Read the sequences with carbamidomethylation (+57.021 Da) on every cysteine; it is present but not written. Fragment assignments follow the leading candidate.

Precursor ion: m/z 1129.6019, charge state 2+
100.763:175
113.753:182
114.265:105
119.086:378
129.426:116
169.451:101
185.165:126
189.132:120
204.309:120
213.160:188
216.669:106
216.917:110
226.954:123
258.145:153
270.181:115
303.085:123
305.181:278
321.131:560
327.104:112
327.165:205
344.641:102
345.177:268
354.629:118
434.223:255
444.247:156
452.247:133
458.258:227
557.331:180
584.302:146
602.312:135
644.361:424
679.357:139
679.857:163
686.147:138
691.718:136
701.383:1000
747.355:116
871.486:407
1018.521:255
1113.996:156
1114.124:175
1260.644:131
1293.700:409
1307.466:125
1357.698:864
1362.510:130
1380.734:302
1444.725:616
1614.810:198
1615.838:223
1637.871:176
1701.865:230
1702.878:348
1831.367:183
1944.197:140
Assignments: 305.181 y3 | 434.223 y4 | 871.486 y9 | 1018.521 y10 | 1260.644 y12 | 1357.698 y13 | 679.357 y13^2 | 1701.865 y17 | 213.160 b2 | 458.258 b5 | 557.331 b6 | 644.361 b7 | 701.383 b8 | 1444.725 b15 | 1614.810 b17 | 1293.700 y13-CH4SO | 1380.734 y14-CH4SO | 1637.871 y17-CH4SO | 185.165 a2 | 258.145 int. TGV | 345.177 int. VSTG | 679.857 y13^2+i | 1702.878 y17+i
Top candidate: IVSTGVSGLSPEIM(ox)GLGPIEASK
Assignment confidence: high
PTMs: oxidation on M14; Molecular formula: C98H168N24O34S; Theoretical neutral mass: 2257.1875 Da; Matched intensity: 59%; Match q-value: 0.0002; Protein match: Probable beta-ketoacyl CoA thiolase FadA3 (fadA3, O53422); Organism: Mycobacterium tuberculosis; Neutral mass: 2257.189 Da; Stretches of unproven order: I1-V2, S3-G5, L9-S10, E12-I13, L16-G17, P18-I19, A21-K23

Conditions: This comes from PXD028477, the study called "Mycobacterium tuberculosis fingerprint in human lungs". Species in the dataset: Homo sapiens and Mycobacterium tuberculosis H37Rv. Sample details: material: exhaled breath condensate; extract: total protein, trypsin digest. The protease used was trypsin. Instrument of acquisition: Q Exactive HF-X.